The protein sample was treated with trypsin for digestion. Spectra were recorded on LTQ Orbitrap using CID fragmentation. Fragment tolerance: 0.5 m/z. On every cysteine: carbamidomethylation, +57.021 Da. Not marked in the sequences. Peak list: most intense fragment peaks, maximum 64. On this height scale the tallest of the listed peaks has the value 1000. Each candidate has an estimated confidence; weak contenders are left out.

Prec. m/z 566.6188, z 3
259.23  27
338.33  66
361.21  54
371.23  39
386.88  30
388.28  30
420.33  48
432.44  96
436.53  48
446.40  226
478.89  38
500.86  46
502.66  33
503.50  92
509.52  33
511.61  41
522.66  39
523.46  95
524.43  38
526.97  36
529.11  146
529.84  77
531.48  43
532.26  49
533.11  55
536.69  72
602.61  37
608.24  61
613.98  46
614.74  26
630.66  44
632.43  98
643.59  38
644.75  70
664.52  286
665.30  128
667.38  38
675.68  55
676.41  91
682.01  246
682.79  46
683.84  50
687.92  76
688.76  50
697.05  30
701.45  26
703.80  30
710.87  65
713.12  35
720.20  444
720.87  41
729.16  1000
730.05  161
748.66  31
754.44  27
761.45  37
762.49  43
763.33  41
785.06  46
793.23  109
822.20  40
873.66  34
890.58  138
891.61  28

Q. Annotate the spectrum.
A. b3 = 371.23 | y7++ = 446.40 | b9-H2O++ or y8++ = 503.50 | y13+++ = 529.11 | y11++ = 664.52 | y12-H2O++ or y12-NH3++ = 720.20 | y12++ = 729.16 | y13++ = 793.23

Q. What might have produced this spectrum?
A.
- IKETYGDTDAICRR (confidence 0.90)

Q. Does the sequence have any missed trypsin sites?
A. Missed cleavages: 2; C-terminal to K2 and R13.

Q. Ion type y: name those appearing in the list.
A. y7, y11, y12 and y13.